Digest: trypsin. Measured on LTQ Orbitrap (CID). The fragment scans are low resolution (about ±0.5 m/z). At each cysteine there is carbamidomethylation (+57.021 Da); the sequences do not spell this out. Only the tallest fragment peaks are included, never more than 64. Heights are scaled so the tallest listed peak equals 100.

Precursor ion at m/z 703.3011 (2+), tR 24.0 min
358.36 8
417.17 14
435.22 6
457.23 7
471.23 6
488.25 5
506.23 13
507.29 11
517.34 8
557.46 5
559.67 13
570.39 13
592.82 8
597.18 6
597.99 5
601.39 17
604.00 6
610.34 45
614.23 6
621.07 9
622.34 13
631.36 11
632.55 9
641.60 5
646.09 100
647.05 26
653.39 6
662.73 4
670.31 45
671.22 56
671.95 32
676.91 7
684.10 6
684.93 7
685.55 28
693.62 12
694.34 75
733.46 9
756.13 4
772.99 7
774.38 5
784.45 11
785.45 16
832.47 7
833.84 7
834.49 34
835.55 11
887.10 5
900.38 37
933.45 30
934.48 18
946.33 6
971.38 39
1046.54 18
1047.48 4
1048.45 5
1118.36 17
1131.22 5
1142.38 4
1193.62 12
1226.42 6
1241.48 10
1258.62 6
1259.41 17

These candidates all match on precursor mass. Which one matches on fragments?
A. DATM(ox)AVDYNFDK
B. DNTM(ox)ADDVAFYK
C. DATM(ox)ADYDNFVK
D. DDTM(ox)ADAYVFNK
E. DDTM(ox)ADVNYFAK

(C)

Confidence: 0.99
Peak identities: 622.34 y5 | 785.45 y6 +Y | 900.38 y7 +D | 971.38 y8 +A | 1118.36 y9 +M(ox) | 559.67 y9^2 | 610.34 y10^2 +T | 646.09 y11^2 +A | 435.22 b4 | 506.23 b5 +A | 621.07 b6 +D | 784.45 b7 +Y | 1259.41 b11 | 601.39 y10-18^2 | 417.17 b4-18 | 488.25 b5-18 | 1142.38 b10-18 | 1241.48 b11-18 | 694.34 precursor-18^2